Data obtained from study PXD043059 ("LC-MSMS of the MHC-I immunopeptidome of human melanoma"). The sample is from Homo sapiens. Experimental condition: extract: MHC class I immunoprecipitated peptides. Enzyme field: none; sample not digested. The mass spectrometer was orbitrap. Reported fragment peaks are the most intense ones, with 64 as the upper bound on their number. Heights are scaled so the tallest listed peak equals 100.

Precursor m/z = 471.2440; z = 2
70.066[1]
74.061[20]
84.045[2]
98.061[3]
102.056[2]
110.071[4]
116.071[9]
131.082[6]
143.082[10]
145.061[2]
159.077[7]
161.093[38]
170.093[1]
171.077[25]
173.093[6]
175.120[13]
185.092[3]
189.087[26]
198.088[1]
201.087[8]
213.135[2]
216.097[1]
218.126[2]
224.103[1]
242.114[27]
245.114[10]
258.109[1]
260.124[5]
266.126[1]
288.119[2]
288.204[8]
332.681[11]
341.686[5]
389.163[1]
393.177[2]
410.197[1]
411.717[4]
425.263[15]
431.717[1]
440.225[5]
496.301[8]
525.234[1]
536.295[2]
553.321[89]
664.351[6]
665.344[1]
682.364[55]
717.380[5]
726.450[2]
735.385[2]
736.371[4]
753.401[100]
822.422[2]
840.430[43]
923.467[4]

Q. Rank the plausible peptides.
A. TSAEGAHLR, 99%

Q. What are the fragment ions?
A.
- 175.120: y1
- 288.204: y2
- 425.263: y3
- 496.301: y4
- 553.321: y5
- 682.364: y6
- 341.686: y6 2+
- 753.401: y7
- 840.430: y8
- 189.087: b2
- 260.124: b3
- 389.163: b4
- 536.295: y5-NH3
- 664.351: y6-H2O
- 665.344: y6-NH3
- 332.681: y6-H2O 2+
- 735.385: y7-H2O
- 736.371: y7-NH3
- 822.422: y8-H2O
- 411.717: y8-H2O 2+
- 171.077: b2-H2O
- 242.114: b3-H2O
- 74.061: a1
- 161.093: a2
- 131.082: internal SA-CO
- 159.077: internal SA
- 173.093: internal AE-CO
- 201.087: internal AE
- 258.109: internal AEG
- 266.126: internal GAH
- 288.119: internal SAE
- 84.045: immonium E-H2O
- 102.056: immonium E
- 110.071: immonium H

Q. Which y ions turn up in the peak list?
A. y1, y2, y3, y4, y5, y6, y7 and y8.

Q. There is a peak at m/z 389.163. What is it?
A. Assignment for m/z 389.163: b4, i.e. the first 4 residues (TSAE), charge 1+.

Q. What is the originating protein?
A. Rab3 GTPase-activating protein catalytic subunit (RAB3GAP1, Q15042), residues 663 to 671.